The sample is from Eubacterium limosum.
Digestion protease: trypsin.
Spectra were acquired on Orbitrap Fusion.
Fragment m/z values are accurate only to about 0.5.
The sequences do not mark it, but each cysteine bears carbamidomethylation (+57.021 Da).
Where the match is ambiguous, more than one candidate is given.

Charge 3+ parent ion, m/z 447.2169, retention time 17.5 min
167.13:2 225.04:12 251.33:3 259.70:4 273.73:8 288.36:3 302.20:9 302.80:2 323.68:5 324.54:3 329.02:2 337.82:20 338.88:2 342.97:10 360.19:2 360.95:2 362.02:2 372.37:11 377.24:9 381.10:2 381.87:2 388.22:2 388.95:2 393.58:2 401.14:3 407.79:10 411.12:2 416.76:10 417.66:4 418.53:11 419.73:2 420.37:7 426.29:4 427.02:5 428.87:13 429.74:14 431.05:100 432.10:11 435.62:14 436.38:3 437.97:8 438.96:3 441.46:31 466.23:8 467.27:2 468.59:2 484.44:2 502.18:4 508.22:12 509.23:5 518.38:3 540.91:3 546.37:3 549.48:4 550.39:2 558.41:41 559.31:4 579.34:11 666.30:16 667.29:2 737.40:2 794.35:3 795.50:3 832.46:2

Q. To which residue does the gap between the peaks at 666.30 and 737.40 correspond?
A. A residue mass of 71.04, that of alanine (A), matches the observed gap of 71.10.

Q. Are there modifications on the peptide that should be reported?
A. No.

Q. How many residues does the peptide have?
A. Its length is 13 residues.

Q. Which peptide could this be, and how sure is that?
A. SHLAHGASAMAMR
Assignment confidence: 0.99
Other possibilities: -

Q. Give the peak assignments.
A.
225.04	b2
273.73	b5 2+
302.20	b6 2+
337.82	b7 2+
372.37	b8-H2O 2+
377.24	y3
407.79	b9-H2O 2+
416.76	b9 2+
418.53	y12 3+
441.46	prec-H2O 3+
466.23	y9 2+
508.22	y4
509.23	y4 M+1
546.37	b5
558.41	y11 2+
579.34	y5
666.30	y6
667.29	y6 M+1
737.40	y7
794.35	y8
832.46	b9